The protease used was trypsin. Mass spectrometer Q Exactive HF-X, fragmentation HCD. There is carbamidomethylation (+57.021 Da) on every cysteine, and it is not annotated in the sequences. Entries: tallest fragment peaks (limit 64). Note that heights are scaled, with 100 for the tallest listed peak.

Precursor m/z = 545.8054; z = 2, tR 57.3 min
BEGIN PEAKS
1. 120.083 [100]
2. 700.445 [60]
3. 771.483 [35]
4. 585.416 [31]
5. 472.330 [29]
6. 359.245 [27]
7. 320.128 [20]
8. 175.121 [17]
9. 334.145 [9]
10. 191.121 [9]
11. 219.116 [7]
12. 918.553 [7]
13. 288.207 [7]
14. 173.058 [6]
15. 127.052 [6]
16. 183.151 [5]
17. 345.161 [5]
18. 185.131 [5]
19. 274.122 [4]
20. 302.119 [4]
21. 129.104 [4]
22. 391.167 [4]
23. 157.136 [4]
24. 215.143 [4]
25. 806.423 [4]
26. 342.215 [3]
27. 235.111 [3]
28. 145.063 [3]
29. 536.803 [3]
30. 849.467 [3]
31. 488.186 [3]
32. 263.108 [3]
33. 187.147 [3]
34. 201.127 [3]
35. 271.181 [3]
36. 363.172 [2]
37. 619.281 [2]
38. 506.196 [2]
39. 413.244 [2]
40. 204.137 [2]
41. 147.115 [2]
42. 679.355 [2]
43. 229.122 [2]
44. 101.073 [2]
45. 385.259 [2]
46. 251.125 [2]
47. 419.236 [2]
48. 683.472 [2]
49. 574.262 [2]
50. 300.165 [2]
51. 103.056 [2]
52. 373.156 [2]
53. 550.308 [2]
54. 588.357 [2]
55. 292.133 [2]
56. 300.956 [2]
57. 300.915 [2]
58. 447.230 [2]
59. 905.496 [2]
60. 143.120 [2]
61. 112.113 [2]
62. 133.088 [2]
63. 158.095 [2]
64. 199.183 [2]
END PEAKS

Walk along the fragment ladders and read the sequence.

The precursor is at m/z 545.8054, its charge is 2+, and its neutral mass is 1089.596 Da.

y ions, from the C-terminus, starting at water plus a proton (19.018):
y1 175.121: +156.103 = R
y2 288.207: +113.086 = L/I
y3 359.245: +71.038 = A
y4 472.330: +113.085 = L/I
y5 585.416: +113.086 = L/I
y6 700.445: +115.029 = D
y7 771.483: +71.038 = A
y8 918.553: +147.070 = F
From the final y ion to the whole peptide (MH+): 172.05 = tentatively D + G, order unknown

Beginning at a proton (1.007), read the b ions from the N-terminus:
b2 173.058: +172.051 = tentatively D + G, order unknown
b3 320.128: +147.070 = F
b4 391.167: +71.039 = A
b5 506.196: +115.029 = D
b6 619.281: +113.085 = L/I

What the steps support is [gap 172.051]FADLLALR; they leave the rest open. Leu and Ile weigh the same, so both are written L.

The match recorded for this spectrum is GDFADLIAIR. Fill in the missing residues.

- GD: calculated 172.048, observed 172.051
Total: 1089.582 Da calculated, 1089.596 Da from the precursor.

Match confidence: 99%
What each peak is: imm F = 120.083, a2 = 145.063, internal-IA-CO = 157.136, y1-NH3 = 158.095, b2 = 173.058, y1 = 175.121, internal-IA = 185.131, internal-FA-CO = 191.121, internal-DL-CO = 201.127, internal-FA = 219.116, internal-DL = 229.122, internal-DF-CO = 235.111, internal-DF = 263.108, y2-NH3 = 271.181, y2 = 288.207, a3 = 292.133, b3-H2O = 302.119, b3 = 320.128, internal-DFA = 334.145, y3-NH3 = 342.215, y3 = 359.245, a4 = 363.172, b4-H2O = 373.156, b4 = 391.167, internal-ADLI = 413.244, internal-FADL = 447.230, y4 = 472.330, b5-H2O = 488.186, b5 = 506.196, precursor-H2O 2+ = 536.803, y5 = 585.416, b6 = 619.281, y6 = 700.445, y7 = 771.483, y8 = 918.553